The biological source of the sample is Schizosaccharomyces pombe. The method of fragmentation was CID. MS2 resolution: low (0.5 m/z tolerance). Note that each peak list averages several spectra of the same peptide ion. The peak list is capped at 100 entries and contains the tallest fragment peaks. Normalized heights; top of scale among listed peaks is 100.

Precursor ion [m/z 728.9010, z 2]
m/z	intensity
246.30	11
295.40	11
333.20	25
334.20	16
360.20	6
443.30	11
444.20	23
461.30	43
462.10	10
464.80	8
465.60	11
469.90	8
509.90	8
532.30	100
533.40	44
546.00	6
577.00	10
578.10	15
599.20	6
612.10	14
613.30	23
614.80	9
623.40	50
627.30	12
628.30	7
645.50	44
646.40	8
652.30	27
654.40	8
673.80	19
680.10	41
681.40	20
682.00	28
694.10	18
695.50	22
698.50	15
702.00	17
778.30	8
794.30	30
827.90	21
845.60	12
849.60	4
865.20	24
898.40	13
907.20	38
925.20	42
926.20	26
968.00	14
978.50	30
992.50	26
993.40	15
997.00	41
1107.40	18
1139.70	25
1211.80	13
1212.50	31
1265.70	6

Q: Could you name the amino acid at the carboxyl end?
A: R, that is, arginine.

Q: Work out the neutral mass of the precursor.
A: 1455.787 Da, found by subtracting 1.00728 from the m/z and multiplying the difference by 2.

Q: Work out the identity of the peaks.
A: 246.30 -> y(2) | 333.20 -> y(3) | 443.30 -> y(4)-H2O | 444.20 -> y(4)-NH3 | 461.30 -> y(4) | 462.10 -> y(4)+i | 532.30 -> y(5) | 533.40 -> y(5)+i | 612.10 -> b(5) | 627.30 -> y(6)-H2O | 645.50 -> y(6) | 646.40 -> y(6)+i | 845.60 -> y(8) | 978.50 -> b(9)-H2O | 992.50 -> y(9) | 993.40 -> y(9)+i | 1139.70 -> y(10) | 1211.80 -> b(11) | 1265.70 -> b(12)-NH3

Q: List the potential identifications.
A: VFAFFLSLAQSAR
Estimated probability: 0.98

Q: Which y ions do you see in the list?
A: y2, y3, y4, y5, y6, y8, y9 and y10.

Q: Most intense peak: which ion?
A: The m/z 532.30 peak is y(5), meaning the last 5 residues (AQSAR), charge 1+.

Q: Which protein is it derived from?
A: Uncharacterized protein C26H5.07c (SPAC26H5.07c, O13989), residues 248 to 260.

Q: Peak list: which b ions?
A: b5 and b11.